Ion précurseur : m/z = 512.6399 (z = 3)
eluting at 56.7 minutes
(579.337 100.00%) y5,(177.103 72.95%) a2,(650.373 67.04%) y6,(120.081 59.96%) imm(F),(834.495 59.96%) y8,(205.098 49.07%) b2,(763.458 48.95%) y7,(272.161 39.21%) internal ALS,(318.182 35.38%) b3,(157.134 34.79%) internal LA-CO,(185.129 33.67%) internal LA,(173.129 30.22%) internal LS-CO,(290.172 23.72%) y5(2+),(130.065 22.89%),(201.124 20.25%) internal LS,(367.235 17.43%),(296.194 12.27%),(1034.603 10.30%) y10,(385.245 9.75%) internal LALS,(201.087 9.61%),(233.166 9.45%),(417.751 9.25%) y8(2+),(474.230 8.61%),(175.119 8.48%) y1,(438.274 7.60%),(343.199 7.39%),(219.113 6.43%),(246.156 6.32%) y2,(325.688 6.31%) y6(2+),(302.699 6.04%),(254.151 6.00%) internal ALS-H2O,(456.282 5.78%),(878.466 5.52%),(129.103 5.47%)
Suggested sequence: GFLALSLALAPHVAR - 99%
Elemental formula: C72H118N20O17
Monoisotopic mass: 1534.8984 Da
Mass error: -0.3 ppm
Matched intensity: 85%
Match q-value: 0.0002
Measured neutral mass: 1534.898 Da
Residues the ladder does not order: G1-F2, A4-L5, S6-L7, P11-V13

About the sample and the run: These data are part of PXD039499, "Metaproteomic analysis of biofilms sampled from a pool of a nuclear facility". Enzyme: trypsin. Recorded on Q Exactive HF.